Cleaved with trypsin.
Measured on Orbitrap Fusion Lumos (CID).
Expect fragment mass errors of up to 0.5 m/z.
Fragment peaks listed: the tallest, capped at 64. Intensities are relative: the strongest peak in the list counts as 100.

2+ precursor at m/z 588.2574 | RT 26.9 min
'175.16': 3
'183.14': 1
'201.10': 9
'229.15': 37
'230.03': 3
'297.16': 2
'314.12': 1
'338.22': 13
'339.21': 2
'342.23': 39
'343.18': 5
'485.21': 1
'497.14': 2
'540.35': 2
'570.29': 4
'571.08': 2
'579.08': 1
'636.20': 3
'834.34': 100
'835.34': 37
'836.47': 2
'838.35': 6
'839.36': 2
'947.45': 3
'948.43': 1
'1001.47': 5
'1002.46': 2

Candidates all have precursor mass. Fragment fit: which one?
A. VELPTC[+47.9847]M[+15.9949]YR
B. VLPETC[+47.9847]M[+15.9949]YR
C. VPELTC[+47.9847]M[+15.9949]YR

VELPTC[+47.9847]M[+15.9949]YR, listed as A.

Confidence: 0.90
Fragment matches: [(175.16, "y(1)"), (338.22, "y(2)"), (485.21, "y(3)"), (636.20, "y(4)"), (834.34, "y(6)"), (947.45, "y(7)"), (229.15, "b(2)"), (342.23, "b(3)"), (540.35, "b(5)"), (838.35, "b(7)"), (1001.47, "b(8)"), (201.10, "a(2)"), (835.34, "y(6) isotope"), (839.36, "b(7) isotope"), (948.43, "y(7) isotope"), (1002.46, "b(8) isotope")]